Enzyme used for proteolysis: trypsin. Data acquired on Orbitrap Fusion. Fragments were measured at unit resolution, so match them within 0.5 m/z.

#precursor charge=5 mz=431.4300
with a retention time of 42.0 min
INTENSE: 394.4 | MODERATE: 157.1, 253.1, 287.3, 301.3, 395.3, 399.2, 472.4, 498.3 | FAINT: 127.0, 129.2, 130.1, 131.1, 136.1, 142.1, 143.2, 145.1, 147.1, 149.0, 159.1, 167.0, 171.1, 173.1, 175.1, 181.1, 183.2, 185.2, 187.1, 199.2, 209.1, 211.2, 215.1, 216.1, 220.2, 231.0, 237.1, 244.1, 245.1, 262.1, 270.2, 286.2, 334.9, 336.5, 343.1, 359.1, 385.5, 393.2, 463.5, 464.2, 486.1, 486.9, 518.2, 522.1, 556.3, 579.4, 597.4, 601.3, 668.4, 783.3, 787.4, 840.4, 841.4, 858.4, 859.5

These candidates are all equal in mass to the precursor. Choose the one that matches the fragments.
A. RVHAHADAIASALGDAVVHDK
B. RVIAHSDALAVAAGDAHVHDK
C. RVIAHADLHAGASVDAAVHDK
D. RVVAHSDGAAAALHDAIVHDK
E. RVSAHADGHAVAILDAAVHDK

Option A: RVHAHADAIASALGDAVVHDK. The counts of b and y ions that match are 25 for A, 9 for B, 9 for C, 8 for D and 8 for E.

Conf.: 99%
Marked peaks:
147.1  y1
244.1  y2-H2O
262.1  y2
301.3  b5++
393.2  b3
394.4  b7++
399.2  y3
464.2  b4
498.3  y4
597.4  y5
601.3  b5
668.4  y6
783.3  y7
787.4  b7
840.4  y8
858.4  b8
859.5  b8 13C